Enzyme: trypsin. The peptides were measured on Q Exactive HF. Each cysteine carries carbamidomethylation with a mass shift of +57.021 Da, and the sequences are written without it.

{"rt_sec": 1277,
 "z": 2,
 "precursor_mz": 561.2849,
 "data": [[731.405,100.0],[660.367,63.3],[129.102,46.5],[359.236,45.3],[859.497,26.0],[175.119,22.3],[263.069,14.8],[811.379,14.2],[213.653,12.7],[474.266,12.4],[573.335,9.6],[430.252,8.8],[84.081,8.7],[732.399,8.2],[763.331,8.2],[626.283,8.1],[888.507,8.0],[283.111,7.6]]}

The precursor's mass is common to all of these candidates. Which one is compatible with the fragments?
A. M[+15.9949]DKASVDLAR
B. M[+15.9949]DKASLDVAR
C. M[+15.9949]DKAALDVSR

A

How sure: almost certain, 99%
Interpreted peaks: 84.081 Imm-K-NH3, 175.119 y(1), 263.069 b(2), 359.236 y(3), 430.252 y(8)^2, 474.266 y(4), 573.335 y(5), 660.367 y(6), 731.405 y(7), 763.331 b(7), 859.497 y(8)